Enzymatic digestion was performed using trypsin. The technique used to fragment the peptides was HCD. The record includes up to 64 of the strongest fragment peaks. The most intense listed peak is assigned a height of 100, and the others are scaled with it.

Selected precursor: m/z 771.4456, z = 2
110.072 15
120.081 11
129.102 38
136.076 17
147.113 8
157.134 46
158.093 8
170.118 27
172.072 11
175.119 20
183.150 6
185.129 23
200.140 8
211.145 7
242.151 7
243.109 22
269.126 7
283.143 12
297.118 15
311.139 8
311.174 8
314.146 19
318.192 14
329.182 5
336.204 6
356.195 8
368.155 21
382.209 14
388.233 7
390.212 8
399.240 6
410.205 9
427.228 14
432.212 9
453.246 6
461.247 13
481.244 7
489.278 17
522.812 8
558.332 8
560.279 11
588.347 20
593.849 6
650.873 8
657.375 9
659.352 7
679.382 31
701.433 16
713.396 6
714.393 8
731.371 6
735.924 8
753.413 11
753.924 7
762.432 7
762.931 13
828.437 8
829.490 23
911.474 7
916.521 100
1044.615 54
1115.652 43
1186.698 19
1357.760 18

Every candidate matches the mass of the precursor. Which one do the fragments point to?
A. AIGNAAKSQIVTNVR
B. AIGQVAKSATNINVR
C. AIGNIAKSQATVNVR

A, which is AIGNAAKSQIVTNVR.

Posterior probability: 0.99
Fragment assignments: 157.134 (a2); 158.093 (y1-17); 172.072 (int(GN)); 175.119 (y1); 185.129 (b2); 200.140 (int(AK)); 242.151 (b3); 243.109 (int(GNA)); 311.174 (int(SQI-18)); 314.146 (int(GNAA)); 329.182 (int(SQI)); 356.195 (b4); 388.233 (y3); 410.205 (b5-17); 427.228 (b5); 481.244 (b6-17); 489.278 (y4); 522.812 (y9^2); 558.332 (y10^2); 588.347 (y5); 593.849 (y11^2); 650.873 (y12^2); 679.382 (y13^2); 701.433 (y6); 713.396 (b8); 735.924 (y14^2); 762.432 (prec-18^2); 762.931 (prec-17^2); 829.490 (y7); 916.521 (y8); 1044.615 (y9); 1115.652 (y10); 1186.698 (y11); 1357.760 (y13)